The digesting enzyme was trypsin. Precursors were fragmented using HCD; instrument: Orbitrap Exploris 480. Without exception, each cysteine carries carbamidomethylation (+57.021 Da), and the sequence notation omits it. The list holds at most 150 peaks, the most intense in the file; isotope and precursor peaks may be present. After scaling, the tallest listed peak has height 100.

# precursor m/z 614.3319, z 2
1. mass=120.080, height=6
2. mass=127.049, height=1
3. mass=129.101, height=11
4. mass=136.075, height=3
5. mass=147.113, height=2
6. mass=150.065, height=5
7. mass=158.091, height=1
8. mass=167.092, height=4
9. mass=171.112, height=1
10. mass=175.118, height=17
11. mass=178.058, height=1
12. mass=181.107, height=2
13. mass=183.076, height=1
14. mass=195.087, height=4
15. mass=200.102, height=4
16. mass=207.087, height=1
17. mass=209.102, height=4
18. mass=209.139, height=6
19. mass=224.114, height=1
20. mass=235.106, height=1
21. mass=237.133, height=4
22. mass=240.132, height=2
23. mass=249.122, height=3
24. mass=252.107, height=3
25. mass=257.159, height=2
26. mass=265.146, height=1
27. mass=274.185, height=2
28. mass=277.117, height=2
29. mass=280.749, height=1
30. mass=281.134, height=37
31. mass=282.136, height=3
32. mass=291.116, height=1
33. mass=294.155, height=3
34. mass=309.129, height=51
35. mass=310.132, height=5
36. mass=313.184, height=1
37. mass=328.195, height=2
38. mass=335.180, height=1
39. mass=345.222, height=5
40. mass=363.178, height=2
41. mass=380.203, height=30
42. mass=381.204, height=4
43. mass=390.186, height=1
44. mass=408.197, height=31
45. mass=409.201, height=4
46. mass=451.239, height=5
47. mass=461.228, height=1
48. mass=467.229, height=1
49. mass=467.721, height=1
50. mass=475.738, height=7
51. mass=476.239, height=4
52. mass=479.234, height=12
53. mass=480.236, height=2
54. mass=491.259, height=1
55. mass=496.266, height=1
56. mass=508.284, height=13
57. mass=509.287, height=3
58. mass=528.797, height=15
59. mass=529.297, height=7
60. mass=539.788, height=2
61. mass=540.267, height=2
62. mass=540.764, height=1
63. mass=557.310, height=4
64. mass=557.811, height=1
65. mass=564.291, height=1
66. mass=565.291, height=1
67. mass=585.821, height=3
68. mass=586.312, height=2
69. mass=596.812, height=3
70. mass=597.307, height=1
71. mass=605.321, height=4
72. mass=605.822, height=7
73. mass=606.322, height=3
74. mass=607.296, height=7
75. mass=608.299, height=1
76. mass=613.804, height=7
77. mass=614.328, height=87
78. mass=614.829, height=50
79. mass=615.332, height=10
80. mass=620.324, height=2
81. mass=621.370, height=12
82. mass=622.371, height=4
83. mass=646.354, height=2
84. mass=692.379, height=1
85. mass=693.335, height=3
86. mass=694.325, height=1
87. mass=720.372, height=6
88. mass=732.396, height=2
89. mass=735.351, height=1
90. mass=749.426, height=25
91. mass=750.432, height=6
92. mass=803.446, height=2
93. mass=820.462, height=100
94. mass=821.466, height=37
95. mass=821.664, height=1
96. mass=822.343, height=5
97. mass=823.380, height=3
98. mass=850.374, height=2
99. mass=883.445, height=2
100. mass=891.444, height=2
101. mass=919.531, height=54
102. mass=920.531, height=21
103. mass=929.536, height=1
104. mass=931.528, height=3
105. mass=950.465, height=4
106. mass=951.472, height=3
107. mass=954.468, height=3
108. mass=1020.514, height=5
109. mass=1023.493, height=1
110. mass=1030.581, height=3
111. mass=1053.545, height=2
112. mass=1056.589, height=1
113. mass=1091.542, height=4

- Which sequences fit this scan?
  GGGHVAQIYAVR, 99%

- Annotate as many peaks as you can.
  * 136.08 = immonium Y
* 158.09 = y1-NH3
* 167.09 = int. GH-CO
* 171.11 = int. VA
* 175.12 = y1
* 195.09 = int. GH
* 200.10 = int. AQ
* 209.14 = int. HV-CO
* 235.11 = int. YA
* 237.13 = int. HV
* 252.11 = int. GGH
* 257.16 = y2-NH3
* 274.19 = y2
* 281.13 = a4
* 282.14 = a4 isotope
* 291.12 = b4-H2O
* 294.16 = int. GHV
* 309.13 = b4
* 310.13 = b4 isotope
* 313.18 = int. AQI
* 328.20 = y3-NH3
* 345.22 = y3
* 380.20 = a5
* 381.20 = a5 isotope
* 390.19 = b5-H2O
* 408.20 = b5
* 409.20 = b5 isotope
* 451.24 = a6
* 461.23 = b6-H2O
* 479.23 = b6
* 480.24 = b6 isotope
* 491.26 = y4-NH3
* 508.28 = y4
* 509.29 = y4 isotope
* 528.80 = y9++
* 529.30 = y9++ isotope
* 557.31 = y10++
* 557.81 = y10++ isotope
* 585.82 = y11++
* 605.32 = parent-H2O++
* 605.82 = parent-NH3++
* 606.32 = parent-NH3++ isotope
* 607.30 = b7
* 608.30 = b7 isotope
* 614.33 = parent++
* 614.83 = parent++ isotope
* 615.33 = parent++ 2nd isotope
* 621.37 = y5
* 622.37 = y5 isotope
* 692.38 = a8
* 720.37 = b8
* 732.40 = y6-NH3
* 749.43 = y6
* 750.43 = y6 isotope
* 803.45 = y7-NH3
* 820.46 = y7
* 821.47 = y7 isotope
* 883.45 = b9
* 919.53 = y8
* 920.53 = y8 isotope
* 954.47 = b10
* 1053.55 = b11
* 1056.59 = y9

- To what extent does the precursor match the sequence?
  m/z calculated: 614.3333. Resulting error: -2.2 ppm.

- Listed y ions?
  y1, y2, y3, y4, y5, y6, y7, y8, y9, y10 and y11.

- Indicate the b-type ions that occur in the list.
  b4, b5, b6, b7, b8, b9, b10 and b11.